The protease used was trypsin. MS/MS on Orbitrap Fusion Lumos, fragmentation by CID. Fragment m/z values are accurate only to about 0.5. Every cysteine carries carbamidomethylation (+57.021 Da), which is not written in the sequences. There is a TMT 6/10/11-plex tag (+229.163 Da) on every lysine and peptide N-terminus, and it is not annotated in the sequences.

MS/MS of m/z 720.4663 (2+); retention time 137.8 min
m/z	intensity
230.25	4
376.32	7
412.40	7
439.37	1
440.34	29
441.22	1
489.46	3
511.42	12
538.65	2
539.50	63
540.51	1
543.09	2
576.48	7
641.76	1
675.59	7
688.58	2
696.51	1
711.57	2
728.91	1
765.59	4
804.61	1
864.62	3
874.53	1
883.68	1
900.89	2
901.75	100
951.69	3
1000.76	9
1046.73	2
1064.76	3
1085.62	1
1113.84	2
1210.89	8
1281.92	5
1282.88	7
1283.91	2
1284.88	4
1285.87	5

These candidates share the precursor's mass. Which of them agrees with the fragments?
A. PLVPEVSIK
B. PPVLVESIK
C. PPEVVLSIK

PLVPEVSIK, choice A. Totals of matched b and y ions: 14 for A, 8 for B and 7 for C.

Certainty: 99%
Fragment ions:
y1	376.32
y2	489.46
y3	576.48
y4	675.59
y6	901.75
y7	1000.76
y8	1113.84
b2	440.34
b3	539.50
b5	765.59
b6	864.62
b7	951.69
b8	1064.76
y6-H2O	883.68
b8-H2O	1046.73
a2	412.40
a3	511.42
precursor-H2O++	711.57
b2 iso1	441.22
b3 iso1	540.51